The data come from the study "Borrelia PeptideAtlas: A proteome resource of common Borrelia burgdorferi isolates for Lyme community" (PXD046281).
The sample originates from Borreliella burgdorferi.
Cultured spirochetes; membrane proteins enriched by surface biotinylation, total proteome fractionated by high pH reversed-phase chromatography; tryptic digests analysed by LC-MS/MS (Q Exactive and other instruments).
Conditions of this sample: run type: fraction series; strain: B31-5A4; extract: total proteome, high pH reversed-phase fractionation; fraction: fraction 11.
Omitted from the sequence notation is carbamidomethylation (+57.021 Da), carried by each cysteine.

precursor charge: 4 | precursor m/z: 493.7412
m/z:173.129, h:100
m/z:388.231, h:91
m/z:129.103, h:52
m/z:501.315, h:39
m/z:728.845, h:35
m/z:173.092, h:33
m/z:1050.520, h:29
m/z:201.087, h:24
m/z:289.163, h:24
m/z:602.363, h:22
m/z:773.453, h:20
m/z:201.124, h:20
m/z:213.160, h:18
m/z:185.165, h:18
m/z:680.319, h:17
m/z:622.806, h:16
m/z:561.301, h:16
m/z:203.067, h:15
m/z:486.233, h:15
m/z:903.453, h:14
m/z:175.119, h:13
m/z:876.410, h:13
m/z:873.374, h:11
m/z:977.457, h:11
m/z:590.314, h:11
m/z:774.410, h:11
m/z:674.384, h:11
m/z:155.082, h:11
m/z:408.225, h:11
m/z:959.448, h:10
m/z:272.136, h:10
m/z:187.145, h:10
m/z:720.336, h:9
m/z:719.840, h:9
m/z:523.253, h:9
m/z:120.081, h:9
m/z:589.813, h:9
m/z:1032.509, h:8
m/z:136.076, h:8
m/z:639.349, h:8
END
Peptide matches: unidentified